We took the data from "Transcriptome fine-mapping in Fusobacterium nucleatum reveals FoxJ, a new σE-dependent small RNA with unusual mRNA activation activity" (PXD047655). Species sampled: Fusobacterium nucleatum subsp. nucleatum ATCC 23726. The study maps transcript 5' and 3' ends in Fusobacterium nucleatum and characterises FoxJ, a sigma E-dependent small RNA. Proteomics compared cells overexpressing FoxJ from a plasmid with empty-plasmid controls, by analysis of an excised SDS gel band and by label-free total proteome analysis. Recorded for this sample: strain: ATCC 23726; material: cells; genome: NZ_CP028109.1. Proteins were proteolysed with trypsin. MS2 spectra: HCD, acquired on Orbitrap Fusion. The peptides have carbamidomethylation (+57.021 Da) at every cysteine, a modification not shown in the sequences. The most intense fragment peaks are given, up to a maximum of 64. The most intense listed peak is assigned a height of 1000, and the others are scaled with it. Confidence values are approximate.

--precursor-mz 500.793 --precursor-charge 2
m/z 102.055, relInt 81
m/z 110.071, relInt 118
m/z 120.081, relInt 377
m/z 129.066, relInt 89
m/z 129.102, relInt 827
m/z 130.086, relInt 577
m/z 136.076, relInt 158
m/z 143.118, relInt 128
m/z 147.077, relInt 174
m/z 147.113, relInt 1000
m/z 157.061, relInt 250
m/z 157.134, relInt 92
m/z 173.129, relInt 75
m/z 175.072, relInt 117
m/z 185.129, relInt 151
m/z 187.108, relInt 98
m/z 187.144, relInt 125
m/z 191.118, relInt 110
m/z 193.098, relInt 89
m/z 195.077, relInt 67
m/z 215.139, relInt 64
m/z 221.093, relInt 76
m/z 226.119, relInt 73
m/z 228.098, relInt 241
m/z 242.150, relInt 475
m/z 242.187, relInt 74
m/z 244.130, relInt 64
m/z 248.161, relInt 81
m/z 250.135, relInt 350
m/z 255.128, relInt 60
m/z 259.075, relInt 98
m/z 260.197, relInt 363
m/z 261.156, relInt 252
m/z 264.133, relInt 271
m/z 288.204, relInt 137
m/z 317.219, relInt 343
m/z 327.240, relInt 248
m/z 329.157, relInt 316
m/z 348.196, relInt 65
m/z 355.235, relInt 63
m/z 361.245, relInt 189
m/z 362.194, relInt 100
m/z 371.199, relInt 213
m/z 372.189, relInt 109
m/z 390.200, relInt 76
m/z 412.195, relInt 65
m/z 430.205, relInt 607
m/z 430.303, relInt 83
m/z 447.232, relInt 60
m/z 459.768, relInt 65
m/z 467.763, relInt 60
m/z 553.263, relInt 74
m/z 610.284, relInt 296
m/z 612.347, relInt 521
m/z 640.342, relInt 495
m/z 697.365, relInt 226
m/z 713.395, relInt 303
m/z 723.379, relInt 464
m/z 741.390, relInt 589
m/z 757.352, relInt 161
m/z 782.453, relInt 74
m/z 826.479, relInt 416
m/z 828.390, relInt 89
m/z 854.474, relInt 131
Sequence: RGDTPITLK, 0.99
Calculated monoisotopic mass: 999.5713 Da
Bonds covered: 6 of 8
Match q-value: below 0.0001
Source protein: ATP--cob(I)alamin adenosyltransferase (HMPREF0397_1337, D5RDQ2)
Stretches of unproven order: R1-D3
Peak identities: 129.102 is y1-H2O; 130.086 is y1-NH3; 147.113 is y1; 187.144 is int IT-CO; 215.139 is int IT; 242.187 is y2-H2O; 255.128 is b5-H2O 2+; 260.197 is y2; 264.133 is b5 2+; 329.157 is b3; 361.245 is y3; 362.194 is b7-H2O 2+; 371.199 is b7 2+; 412.195 is b4-H2O; 430.205 is b4; 612.347 is a6; 640.342 is b6; 713.395 is a7; 723.379 is b7-H2O; 741.390 is b7; 826.479 is a8; 854.474 is b8
Likely also present: SSAFGYENK/2 at m/z 501.73, with 175.072 is b2; 261.156 is y2; 390.200 is y3; 553.263 is y4; 610.284 is y5; 757.352 is y6; 828.390 is y7